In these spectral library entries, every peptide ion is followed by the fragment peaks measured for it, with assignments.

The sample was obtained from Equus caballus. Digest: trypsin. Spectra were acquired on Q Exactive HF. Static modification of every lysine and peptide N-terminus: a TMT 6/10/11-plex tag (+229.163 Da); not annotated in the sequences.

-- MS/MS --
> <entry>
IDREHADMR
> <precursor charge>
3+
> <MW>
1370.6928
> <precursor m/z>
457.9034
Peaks
#1 110.07:366 immonium H
#2 112.09:61 immonium R-NH3
#3 113.07:29
#4 115.09:51
#5 116.07:55
#6 157.13:19
#7 158.09:98 y1-NH3+
#8 174.07:56
#9 175.12:310 y1+
#10 188.16:18
#11 213.94:45
#12 221.10:25
#13 230.17:164 intact tag
#14 248.18:74
#15 267.11:18 internal EH
#16 271.12:18
#17 289.13:74 y2-NH3+
#18 306.16:1000 y2+
#19 307.69:45 b3++
#20 315.14:32 y5++
#21 315.26:32 a1+
#22 324.13:31 internal HAD
#23 342.20:21
#24 343.25:46 b1+
#25 344.21:39
#26 345.20:89
#27 356.19:28
#28 358.22:40
#29 372.22:43 b4++
#30 376.28:27
#31 406.69:19
#32 418.23:56
#33 421.19:48 y3+
#34 423.19:20
#35 426.75:32
#36 430.29:21 a2+
#37 432.23:53 b5-NH3++
#38 437.20:21
#39 440.75:71 b5++
#40 442.87:31
#41 451.16:20
#42 452.23:33 precursor-NH3+++
#43 452.56:37 precursor-NH3+++ iso1
#44 462.27:32
#45 467.75:20 b6-NH3++
#46 475.31:34
#47 476.26:44 b6++
#48 484.78:29
#49 492.22:82 y4+
#50 497.78:72
#51 525.26:85 b7-NH3++
#52 533.78:372 b7++
#53 572.36:27
#54 597.36:33 b3-NH3+
#55 607.79:41
#56 608.79:41
#57 629.28:68 y5+
#58 698.40:34
#59 726.40:87 b4-NH3+
#60 758.33:22 y6+
#61 908.42:40
#62 909.42:54
#63 911.43:38
#64 912.43:43
Chance of being right: 99%

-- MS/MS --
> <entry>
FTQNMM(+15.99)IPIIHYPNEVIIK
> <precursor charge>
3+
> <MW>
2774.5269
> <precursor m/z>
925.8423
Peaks
#1 110.07:1000 immonium H
#2 120.08:310 immonium F
#3 136.08:55 immonium Y
#4 183.15:256 internal IP-CO
#5 211.14:231 internal IP
#6 212.10:98 internal PN
#7 223.16:67 internal IH-CO
#8 230.17:463 intact tag
#9 248.18:161
#10 251.15:91 internal IH
#11 261.12:280 internal M(+15.99)I
#12 266.12:44
#13 273.13:204 internal HY-CO
#14 301.13:195 internal HY
#15 301.24:46
#16 324.23:97 internal IPI
#17 329.24:85
#18 341.15:179 internal PNE
#19 346.21:42
#20 360.70:79
#21 374.21:152
#22 376.28:489 y1+
#23 377.24:82 b1+
#24 414.21:83 internal IHY
#25 426.22:115
#26 433.29:50
#27 440.21:178 internal PNEV
#28 445.24:48
#29 461.29:59 internal PIIH
#30 467.74:68
#31 476.31:44
#32 478.29:50 b2+
#33 489.36:387 y2+
#34 499.74:220
#35 521.08:47
#36 524.28:65
#37 553.30:86 internal PNEVI
#38 602.44:353 y3+
#39 606.34:91 b3+
#40 624.35:49 internal PIIHY
#41 639.37:51
#42 701.51:145 y4+
#43 720.39:268 b4+
#44 754.42:48
#45 786.42:71 b11++
#46 823.43:44 a5+
#47 830.55:60 y5+
#48 851.43:262 b5+
#49 934.47:299 b6-CH4SO+
#50 944.60:75 y6+
#51 998.46:361 b6+
#52 1019.55:45
#53 1041.65:926 y7+
#54 1047.55:368 b7-CH4SO+
#55 1067.58:59
#56 1083.55:54 a7+
#57 1111.55:445 b7+
#58 1204.71:178 y8+
#59 1257.69:124 b9-CH4SO+
#60 1321.68:109 b9+
#61 1341.77:82 y9+
#62 1370.77:98 b10-CH4SO+
#63 1406.77:47 a10+
#64 1434.77:129 b10+
Chance of being right: 98%